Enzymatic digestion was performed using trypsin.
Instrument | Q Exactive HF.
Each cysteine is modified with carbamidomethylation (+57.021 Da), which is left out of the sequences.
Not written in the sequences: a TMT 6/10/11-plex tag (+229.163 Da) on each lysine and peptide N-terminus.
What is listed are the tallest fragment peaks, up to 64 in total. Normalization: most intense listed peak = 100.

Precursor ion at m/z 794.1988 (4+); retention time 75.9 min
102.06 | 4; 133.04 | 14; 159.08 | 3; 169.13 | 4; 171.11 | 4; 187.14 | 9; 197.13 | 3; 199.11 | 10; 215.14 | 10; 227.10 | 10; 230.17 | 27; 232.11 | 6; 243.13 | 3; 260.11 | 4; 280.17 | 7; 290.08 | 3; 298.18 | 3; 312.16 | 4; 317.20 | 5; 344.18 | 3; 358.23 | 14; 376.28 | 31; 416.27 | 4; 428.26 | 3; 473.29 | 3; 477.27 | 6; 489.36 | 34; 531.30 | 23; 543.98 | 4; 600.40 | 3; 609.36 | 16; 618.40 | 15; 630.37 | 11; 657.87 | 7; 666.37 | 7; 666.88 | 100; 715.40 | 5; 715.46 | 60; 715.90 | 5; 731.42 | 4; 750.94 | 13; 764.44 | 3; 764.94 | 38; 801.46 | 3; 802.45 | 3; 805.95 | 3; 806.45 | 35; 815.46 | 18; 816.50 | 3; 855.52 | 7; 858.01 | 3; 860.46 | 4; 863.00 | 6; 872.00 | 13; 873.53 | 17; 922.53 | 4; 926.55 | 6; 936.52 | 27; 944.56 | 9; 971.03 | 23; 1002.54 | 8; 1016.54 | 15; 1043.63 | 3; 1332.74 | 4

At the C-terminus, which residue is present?
Lysine, symbol K.

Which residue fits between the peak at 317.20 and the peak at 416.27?
The match is valine (V): gap 99.07, residue mass 99.07.

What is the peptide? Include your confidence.
SVDVTEKDPVTLECVVAGTPELK
Probability: 99%

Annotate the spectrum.
102.06: Imm-E, 133.04: Imm-C(cam), 159.08: GT internal, 169.13: PV-CO internal, 171.11: VA internal, 187.14: TL-CO internal, 197.13: PV internal, 199.11: TP internal, 215.14: TL internal, 227.10: PE internal, 230.17: tag ion, 232.11: CV-CO internal, 243.13: LE internal, 260.11: CV internal, 280.17: PVT-H2O internal, 290.08: EC internal, 298.18: PVT internal, 312.16: DPV internal, 317.20: b1, 344.18: TLE internal, 358.23: y4++, 376.28: y1, 416.27: b2, 428.26: y6-H2O++, 473.29: KD internal, 489.36: y2, 531.30: b3, 600.40: y3-H2O, 609.36: b7++, 618.40: y3, 630.37: b4, 657.87: b8-H2O++, 666.88: b8++, 715.40: b9++, 715.46: y4, 715.90: b9++ isotope, 731.42: b5, 764.94: b10++, 806.45: b11-H2O++, 815.46: b11++, 816.50: y5, 855.52: y6-H2O, 860.46: b6, 863.00: b12-H2O++, 872.00: b12++, 873.53: y6, 926.55: y7-H2O, 936.52: b13++, 944.56: y7, 1016.54: b14++, 1043.63: y8, 1332.74: b8

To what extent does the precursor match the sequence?
Since the calculated m/z is 794.1950, the error works out to +4.8 ppm.

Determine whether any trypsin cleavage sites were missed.
Cleavage did not occur after K7; the total is 1.